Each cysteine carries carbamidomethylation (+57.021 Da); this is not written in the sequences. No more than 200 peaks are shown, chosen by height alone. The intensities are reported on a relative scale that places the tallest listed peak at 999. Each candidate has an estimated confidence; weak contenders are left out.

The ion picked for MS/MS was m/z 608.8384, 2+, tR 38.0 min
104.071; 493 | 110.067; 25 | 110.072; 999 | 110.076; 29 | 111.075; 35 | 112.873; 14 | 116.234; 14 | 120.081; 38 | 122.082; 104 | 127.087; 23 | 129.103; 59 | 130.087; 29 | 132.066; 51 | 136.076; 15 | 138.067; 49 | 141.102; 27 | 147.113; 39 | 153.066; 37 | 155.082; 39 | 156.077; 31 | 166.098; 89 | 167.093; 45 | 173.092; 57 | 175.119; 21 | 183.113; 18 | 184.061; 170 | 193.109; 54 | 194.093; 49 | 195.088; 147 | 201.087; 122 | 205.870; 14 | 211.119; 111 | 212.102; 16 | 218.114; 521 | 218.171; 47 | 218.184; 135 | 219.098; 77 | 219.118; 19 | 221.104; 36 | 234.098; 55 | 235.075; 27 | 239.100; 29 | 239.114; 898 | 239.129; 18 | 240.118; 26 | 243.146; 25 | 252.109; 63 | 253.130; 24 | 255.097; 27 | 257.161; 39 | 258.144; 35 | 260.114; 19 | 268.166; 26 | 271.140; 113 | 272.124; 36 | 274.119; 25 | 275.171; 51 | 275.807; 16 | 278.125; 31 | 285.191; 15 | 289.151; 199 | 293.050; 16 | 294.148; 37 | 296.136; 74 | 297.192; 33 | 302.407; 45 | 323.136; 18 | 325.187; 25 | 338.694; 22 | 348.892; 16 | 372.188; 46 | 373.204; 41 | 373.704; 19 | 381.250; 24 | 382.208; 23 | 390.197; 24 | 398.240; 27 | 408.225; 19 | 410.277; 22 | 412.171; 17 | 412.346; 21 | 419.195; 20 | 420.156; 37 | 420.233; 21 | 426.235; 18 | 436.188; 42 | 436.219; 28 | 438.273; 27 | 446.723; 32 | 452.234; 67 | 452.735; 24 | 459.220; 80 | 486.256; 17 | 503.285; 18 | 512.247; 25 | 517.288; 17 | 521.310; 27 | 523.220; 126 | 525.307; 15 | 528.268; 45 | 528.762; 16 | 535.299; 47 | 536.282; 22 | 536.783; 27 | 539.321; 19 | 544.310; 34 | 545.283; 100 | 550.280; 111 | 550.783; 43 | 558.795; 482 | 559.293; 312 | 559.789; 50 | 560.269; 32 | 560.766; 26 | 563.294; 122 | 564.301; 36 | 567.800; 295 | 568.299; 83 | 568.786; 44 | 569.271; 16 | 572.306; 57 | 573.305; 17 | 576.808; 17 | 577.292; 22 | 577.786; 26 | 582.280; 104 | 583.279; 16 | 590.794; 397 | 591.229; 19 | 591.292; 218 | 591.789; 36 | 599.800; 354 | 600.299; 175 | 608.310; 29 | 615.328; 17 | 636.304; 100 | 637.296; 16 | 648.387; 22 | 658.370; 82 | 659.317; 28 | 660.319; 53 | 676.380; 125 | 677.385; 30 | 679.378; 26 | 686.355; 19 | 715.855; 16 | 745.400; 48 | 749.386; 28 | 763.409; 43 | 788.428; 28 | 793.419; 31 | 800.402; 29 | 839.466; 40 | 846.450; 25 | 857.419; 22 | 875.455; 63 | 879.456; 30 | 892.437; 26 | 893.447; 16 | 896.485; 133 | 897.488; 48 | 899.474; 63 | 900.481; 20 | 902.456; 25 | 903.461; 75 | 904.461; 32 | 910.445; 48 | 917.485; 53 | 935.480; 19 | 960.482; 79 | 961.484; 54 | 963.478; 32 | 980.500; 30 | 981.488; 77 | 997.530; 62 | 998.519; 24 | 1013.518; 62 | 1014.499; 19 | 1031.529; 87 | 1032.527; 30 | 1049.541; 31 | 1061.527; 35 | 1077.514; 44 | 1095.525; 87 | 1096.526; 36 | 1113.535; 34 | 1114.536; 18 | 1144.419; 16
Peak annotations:
y1: 147.113
y2: 275.171
y3: 390.197
y4: 503.285
y6: 788.428
y7: 875.455
b4: 615.328
y1-18: 129.103
y1-17: 130.087
y2-18: 257.161
y2-17: 258.144
y3-18: 372.188
y4-17: 486.256
b2-17: 325.187
Peptide: VK(gg)SWVIDQK, high, 90%
Elemental formula: C55H89N15O16
Calculated monoisotopic mass: 1215.6612 Da
Precursor mass error: +0.9 ppm
Matched intensity: 4%
Bond coverage: 7 of 8
Observed mass: 1215.662 Da
Order taken from the database: V1-K2

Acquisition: The sample is from Homo sapiens. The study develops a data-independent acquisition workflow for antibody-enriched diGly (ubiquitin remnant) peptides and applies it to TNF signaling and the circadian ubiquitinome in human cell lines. Conditions of this sample: strain: U2OS; material: cells; treatment: MG132 (proteasome inhibitor); dose: 10 µM; time: 4 h; medium: DMEM with 10% fetal bovine serum; extract: diGly (K-ε-GG) antibody enrichment; fraction: pool P1. Digest: trypsin. Tandem mass spectra were obtained on Q Exactive by means of HCD fragmentation.